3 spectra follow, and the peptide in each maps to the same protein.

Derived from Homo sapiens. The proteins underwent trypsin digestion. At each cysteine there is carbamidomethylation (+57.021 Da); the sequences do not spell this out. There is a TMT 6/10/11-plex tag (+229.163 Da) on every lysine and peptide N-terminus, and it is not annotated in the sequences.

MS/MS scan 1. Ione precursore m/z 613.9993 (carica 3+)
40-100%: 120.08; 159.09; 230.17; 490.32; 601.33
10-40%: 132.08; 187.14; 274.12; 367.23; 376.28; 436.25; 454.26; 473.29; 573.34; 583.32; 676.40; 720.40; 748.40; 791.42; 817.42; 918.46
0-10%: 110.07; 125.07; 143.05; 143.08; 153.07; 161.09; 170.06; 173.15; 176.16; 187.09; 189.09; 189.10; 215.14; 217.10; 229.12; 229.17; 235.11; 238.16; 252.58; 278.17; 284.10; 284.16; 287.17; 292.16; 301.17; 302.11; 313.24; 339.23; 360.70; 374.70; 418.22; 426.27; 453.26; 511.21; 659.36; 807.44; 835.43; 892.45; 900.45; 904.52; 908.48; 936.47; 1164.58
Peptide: HSFFSTIDWNK (near certain)
Matched peaks: 120.08 = immonium F | 490.32 = y2 | 230.17 = tag ion | 601.33 = b3 | 159.09 = immonium W | 376.28 = y1 | 454.26 = b2 | 791.42 = y4 | 676.40 = y3 | 748.40 = b4 | 367.23 = b1 | 918.46 = b6-H2O | 720.40 = a4 | 817.42 = b5-H2O | 573.34 = a3 | 187.14 = internal TI-CO | 473.29 = y2-NH3 | 583.32 = b3-H2O | 274.12 = internal DW-CO | 436.25 = b2-H2O | 835.43 = b5 | 936.47 = b6 | 1164.58 = b8 | 339.23 = a1 | 904.52 = y5 | 292.16 = b3-H2O++ | 426.27 = a2 | 302.11 = internal DW | 374.70 = b4++ | 908.48 = a6 | 217.10 = internal SF-H2O | 229.12 = internal ID | 301.17 = b3++ | 110.07 = immonium H | 418.22 = b5++ | 807.44 = a5 | 215.14 = internal TI | 161.09 = internal ST-CO | 235.11 = internal SF | 189.09 = internal ST

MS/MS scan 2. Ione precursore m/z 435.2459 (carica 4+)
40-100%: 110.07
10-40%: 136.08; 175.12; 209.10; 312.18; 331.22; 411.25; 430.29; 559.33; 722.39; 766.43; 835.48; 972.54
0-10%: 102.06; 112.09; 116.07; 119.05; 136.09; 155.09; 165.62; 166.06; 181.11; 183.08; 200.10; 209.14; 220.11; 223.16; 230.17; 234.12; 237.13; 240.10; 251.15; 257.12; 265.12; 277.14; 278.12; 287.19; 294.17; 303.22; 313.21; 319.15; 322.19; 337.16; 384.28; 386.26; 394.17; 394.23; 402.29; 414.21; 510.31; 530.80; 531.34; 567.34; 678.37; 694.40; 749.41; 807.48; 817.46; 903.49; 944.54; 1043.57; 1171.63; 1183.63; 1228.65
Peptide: TVEYLHAQGVVHR (near certain)
Matched peaks: 110.07 = immonium H | 175.12 = y1 | 559.33 = b3 | 411.25 = y3 | 835.48 = b5 | 312.18 = y2 | 136.08 = immonium Y | 722.39 = b4 | 331.22 = b1 | 430.29 = b2 | 766.43 = y7 | 209.10 = internal HA | 972.54 = b6 | 102.06 = immonium E | 567.34 = y5 | 230.17 = tag ion | 237.13 = internal VH | 181.11 = internal HA-CO | 402.29 = a2 | 303.22 = a1 | 694.40 = a4 | 531.34 = a3 | 251.15 = internal LH | 1043.57 = b7 | 903.49 = y8 | 294.17 = y2-H2O | 807.48 = a5 | 678.37 = y6-NH3 | 1171.63 = b8 | 1228.65 = b9 | 414.21 = internal YLH | 944.54 = a6 | 510.31 = y4 | 257.12 = internal AQG | 200.10 = internal AQ | 112.09 = immonium R-NH3 | 223.16 = internal LH-CO | 817.46 = b5-H2O | 749.41 = y7-NH3 | 322.19 = internal LHA | 337.16 = internal HAQ | 209.14 = internal VH-CO

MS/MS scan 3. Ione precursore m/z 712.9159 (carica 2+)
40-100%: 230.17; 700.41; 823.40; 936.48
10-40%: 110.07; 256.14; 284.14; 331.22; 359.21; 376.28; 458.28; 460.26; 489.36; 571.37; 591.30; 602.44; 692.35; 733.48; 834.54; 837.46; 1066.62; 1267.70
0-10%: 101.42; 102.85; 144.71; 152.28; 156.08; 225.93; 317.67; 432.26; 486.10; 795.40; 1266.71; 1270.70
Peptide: ETMTMILK (near certain)
Matched peaks: 230.17 = tag ion | 823.40 = b5 | 936.48 = b6 | 376.28 = y1 | 489.36 = y2 | 359.21 = b1 | 692.35 = b4 | 460.26 = b2 | 591.30 = b3 | 331.22 = a1 | 602.44 = y3 | 1066.62 = y7 | 733.48 = y4 | 834.54 = y5 | 795.40 = a5 | 432.26 = a2

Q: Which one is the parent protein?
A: Ribosomal protein S6 kinase alpha-3 (RPS6KA3, P51812).

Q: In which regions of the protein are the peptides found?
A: ETMTMILK (275-282), HSFFSTIDWNK (324-334), TVEYLHAQGVVHR (526-538).

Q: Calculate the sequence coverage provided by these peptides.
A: 32/740 residues (4%).